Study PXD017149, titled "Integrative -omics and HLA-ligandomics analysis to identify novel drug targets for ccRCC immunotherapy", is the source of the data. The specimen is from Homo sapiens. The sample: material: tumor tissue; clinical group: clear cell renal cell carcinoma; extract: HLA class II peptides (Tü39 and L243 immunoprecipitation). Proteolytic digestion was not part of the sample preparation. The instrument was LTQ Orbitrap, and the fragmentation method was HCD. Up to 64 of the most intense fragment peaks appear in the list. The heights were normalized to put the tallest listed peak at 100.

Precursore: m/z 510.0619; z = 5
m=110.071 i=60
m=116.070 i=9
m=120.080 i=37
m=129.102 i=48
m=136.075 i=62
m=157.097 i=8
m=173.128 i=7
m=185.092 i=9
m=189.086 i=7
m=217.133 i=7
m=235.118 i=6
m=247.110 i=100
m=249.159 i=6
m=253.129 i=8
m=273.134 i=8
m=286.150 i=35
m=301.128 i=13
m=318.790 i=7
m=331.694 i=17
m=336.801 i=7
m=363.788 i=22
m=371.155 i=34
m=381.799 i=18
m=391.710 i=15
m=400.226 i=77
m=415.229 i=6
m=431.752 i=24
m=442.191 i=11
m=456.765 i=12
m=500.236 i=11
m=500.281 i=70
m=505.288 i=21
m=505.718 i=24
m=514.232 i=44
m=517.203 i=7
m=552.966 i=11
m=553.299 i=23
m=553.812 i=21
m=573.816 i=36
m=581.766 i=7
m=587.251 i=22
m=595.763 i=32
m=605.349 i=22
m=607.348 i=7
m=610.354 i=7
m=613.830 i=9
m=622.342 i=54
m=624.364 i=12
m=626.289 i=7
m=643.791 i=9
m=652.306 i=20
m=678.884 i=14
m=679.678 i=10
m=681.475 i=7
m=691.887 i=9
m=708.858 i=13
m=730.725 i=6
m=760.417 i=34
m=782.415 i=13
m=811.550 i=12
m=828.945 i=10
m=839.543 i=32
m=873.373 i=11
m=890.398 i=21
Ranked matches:
* REPQDTYHYLPFSLPHRRPH (confidence 0.99)
Modifications: none
Molecular formula: C116H168N36O30
Calculated monoisotopic mass: 2545.2727 Da
Mass error: +0.2 ppm
Intensity explained: 59%
Bonds covered: 11 of 19
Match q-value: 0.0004
Protein match: Clusterin (CLU, P10909)
Measured neutral mass: 2545.273 Da
Annotation: 110.071: Imm-H, 120.080: Imm-F, 136.075: Imm-Y, 235.118: y(2)-H2O+, 253.129: y(2)+, 273.134: int(YH-CO), 286.150: b(2)+, 301.128: int(YH), 391.710: y(6)-NH3++, 400.226: y(6)++, 415.229: y(10)+++, 442.191: int(PQDT), 456.765: y(7)++, 500.281: y(8)++, 505.718: b(8)-NH3++, 514.232: b(8)++, 517.203: int(DTYH), 552.966: y(13)+++, 573.816: y(9)++, 587.251: b(9)-NH3++, 595.763: b(9)++, 613.830: y(10)-NH3++, 622.342: y(10)++, 626.289: b(5)+, 643.791: b(10)-NH3++, 652.306: b(10)++, 678.884: y(11)++, 760.417: y(12)++, 782.415: y(6)-NH3+, 828.945: y(13)++, 873.373: b(7)-NH3+, 890.398: b(7)+